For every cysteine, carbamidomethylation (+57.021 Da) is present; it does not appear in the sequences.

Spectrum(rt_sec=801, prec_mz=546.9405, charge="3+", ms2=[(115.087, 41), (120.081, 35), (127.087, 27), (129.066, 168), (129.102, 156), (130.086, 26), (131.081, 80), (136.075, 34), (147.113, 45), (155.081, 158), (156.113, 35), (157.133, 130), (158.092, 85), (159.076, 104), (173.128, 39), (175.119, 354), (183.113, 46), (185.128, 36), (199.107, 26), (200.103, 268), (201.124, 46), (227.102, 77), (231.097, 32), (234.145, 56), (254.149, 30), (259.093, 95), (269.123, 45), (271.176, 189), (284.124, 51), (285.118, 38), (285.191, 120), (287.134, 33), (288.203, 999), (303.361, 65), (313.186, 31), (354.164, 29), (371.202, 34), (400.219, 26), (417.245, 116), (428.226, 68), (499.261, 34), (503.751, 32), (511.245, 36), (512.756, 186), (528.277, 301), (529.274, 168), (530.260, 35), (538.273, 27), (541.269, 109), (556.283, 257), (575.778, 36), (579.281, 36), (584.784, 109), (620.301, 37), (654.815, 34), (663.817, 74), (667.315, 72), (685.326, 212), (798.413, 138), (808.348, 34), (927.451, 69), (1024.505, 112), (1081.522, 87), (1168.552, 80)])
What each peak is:
- y1, 147.113
- y2, 234.145
- y3, 371.202
- y4, 428.226
- y5, 499.261
- y6, 556.283
- y7, 685.326
- y8, 798.413
- y9, 927.451
- y10, 1024.505
- y10++, 512.756
- y11, 1081.522
- y11++, 541.269
- y12, 1168.552
- y12++, 584.784
- y13++, 620.301
- y14++, 663.817
- b2, 129.066
- b3, 200.103
- b4, 313.186
- b5, 400.219
- y1-H2O, 129.102
- y1-NH3, 130.086
- y6-H2O, 538.273
- y7-H2O, 667.315
- y10-H2O++, 503.751
- y12-H2O++, 575.778
- y14-H2O++, 654.815
- a4, 285.191
- GPE internal, 284.124
Peptide call: AGAISASGPELQ(deam)GAGHSK
Conf.: confident, 99%
Could also be: none
Mods: deamidation on Q12
Elemental formula: C68H111N21O26
Error: -0.8 ppm
Bond coverage: 16 of 17
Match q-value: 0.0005
Protein match: Neuroblast differentiation-associated protein AHNAK (AHNAK, Q09666)
Precursor neutral mass: 1637.800 Da

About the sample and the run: The sample comes from Homo sapiens. Digest: trypsin. Acquired on Q Exactive HF with HCD.